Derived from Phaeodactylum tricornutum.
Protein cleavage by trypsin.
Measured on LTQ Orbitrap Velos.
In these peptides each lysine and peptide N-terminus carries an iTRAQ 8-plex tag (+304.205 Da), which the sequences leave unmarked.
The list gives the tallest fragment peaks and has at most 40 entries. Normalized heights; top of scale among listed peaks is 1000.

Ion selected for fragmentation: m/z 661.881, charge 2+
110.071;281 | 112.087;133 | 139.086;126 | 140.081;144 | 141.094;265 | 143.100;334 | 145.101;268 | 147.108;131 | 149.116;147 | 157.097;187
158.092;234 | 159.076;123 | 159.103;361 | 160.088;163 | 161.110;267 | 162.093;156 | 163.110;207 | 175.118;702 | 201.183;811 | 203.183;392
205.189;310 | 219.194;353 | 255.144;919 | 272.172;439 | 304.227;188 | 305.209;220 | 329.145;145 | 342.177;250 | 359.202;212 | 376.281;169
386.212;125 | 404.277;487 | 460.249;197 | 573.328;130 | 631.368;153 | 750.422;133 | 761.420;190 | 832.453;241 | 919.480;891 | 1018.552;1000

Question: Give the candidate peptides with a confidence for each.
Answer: VSASTLTSPR (prob. 0.99)

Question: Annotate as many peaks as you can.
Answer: y2-NH3 at 255.144; y9 at 919.480; y1 at 175.118; b1 at 404.277; y2 at 272.172; y3-NH3 at 342.177; y8 at 832.453; y1-NH3 at 158.092; cleaved tag at 305.209; y3 at 359.202; y4 at 460.249; y7 at 761.420; a1 at 376.281; b4-H2O at 631.368; imm(R-NH3) at 112.087; b5 at 750.422; y5 at 573.328; int(SA) at 159.076

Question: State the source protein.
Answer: Uncharacterized protein (PTTT1_LOCUS19151, A0A8J9X2U3), residues 657 to 666.

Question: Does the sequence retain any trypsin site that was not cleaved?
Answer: The peptide contains none.